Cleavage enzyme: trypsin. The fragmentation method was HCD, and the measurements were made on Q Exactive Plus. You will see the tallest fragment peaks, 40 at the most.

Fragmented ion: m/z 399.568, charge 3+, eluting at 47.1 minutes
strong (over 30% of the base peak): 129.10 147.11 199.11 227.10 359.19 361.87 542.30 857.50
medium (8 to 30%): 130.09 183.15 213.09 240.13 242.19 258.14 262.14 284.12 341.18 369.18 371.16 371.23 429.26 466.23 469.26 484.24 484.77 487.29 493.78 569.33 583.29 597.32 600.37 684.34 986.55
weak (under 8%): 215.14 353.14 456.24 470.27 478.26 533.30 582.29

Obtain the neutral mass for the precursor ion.
(m/z − 1.00728) × 3 = 1195.682 Da.

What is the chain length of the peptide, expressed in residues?
11 amino acid residues.

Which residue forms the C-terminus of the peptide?
Lysine [K].

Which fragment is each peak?
147.11  y1 +K
262.14  y2 +D
359.19  y3 +P
487.29  y4 +K
600.37  y5 +L
857.50  y8 +GSL
429.26  y8^2
986.55  y9 +E
493.78  y9^2
542.30  y10^2 +P
361.87  y10^3
484.24  b5
597.32  b6 +L
129.10  y1-18
130.09  y1-17
341.18  y3-18
484.77  y9-18^2
533.30  y10-18^2
466.23  b5-18
183.15  a2
456.24  a5
569.33  a6
199.11  internal-PE-28
213.09  internal-PD
227.10  internal-PE
240.13  internal-GSL-18
242.19  internal-LK
258.14  internal-GSL
284.12  internal-PEG
371.16  internal-PEGS
371.23  internal-GSLL

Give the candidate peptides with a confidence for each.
{"LPEGSLLKPDK": 0.99}